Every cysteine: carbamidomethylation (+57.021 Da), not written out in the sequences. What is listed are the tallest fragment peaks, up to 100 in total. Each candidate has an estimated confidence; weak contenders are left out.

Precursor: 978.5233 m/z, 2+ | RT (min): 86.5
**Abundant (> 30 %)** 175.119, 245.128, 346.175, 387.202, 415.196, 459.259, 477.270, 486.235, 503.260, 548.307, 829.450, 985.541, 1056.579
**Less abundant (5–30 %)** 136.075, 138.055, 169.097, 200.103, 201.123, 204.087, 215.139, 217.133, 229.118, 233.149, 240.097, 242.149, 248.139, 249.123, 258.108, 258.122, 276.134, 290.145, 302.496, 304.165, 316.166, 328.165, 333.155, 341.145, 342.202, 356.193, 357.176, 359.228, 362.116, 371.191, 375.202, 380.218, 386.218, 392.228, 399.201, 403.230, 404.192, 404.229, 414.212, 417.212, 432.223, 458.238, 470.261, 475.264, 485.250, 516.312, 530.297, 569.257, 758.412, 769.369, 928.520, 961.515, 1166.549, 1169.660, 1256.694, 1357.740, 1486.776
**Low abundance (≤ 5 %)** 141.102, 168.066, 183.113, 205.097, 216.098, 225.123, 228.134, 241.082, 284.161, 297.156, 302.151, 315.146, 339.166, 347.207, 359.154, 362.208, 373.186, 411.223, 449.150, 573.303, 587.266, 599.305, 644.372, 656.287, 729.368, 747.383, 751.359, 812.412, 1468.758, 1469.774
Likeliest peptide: LDLQETSLAGVANQLLDR (confidence 0.99)
PTMs: none
Elemental formula: C83H142N24O30
Explained intensity: 33%
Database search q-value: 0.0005
Protein: Band 3 anion transport protein (SLC4A1, P02730)
Taxon: Homo sapiens
Peptide ends: one end was not made by the enzyme
Residues whose order the peaks leave open: L1-D2
Annotated peaks:
| m/z | ion |
|---|---|
| 1056.579 | y10+ |
| 985.541 | y9+ |
| 175.119 | y1+ |
| 829.450 | y7+ |
| 1357.740 | y13+ |
| 1256.694 | y12+ |
| 1169.660 | y11+ |
| 242.149 | internal LAG |
| 229.118 | b2+ |
| 1486.776 | y14+ |
| 758.412 | y6+ |
| 201.123 | a2+ |
| 928.520 | y8+ |
| 470.261 | b4+ |
| 342.202 | b3+ |
| 403.230 | y3+ |
| 357.176 | internal DLQ |
| 290.145 | y2+ |
| 371.191 | internal LQE |
| 769.369 | b7-H2O+ |
| 341.145 | internal QET-H2O |
| 356.193 | internal NQL |
| 516.312 | y4+ |
| 359.154 | internal QET |
| 599.305 | b5+ |
| 228.134 | internal AGV |
| 644.372 | y5+ |

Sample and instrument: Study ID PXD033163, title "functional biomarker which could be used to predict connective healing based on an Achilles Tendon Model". Source organism: Homo sapiens. The sample: material: Achilles tendon biopsy; clinical group: acute Achilles tendon rupture; method: C18 nanoLC, Q Exactive HF, data-dependent HCD. Protease for the digest: trypsin. For these spectra the fragmentation method was HCD.